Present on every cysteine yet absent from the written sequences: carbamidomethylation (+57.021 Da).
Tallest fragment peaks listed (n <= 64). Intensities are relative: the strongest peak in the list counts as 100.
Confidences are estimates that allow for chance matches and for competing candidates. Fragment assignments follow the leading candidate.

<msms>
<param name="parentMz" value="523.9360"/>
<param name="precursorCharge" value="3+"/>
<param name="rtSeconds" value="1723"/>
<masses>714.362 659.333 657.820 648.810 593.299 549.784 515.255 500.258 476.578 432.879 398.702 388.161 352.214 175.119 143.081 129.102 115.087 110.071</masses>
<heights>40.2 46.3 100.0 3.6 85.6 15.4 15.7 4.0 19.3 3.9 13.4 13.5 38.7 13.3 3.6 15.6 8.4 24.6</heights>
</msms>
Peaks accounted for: 175.119 -> y1; 549.784 -> y9^2+; 593.299 -> y10^2+; 657.820 -> y11^2+; 714.362 -> y12^2+; 476.578 -> y12^3+; 143.081 -> b2; 500.258 -> y4-17; 648.810 -> y11-18^2+; 115.087 -> a2; 110.071 -> immonium H
Best match: AAIESGKVHCRGER
P(correct): 90%
Mods: only the fixed ones
Theoretical neutral mass: 1568.7842 Da
Error: +1.3 ppm
Bonds covered: 5 of 13
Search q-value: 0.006
Organism: Pseudomonas putida

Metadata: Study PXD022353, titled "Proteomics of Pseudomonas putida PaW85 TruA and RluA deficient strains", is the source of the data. The sample material stems from Pseudomonas putida KT2440. Protease for the digest: trypsin. Measurements were performed with LTQ Orbitrap XL as the instrument.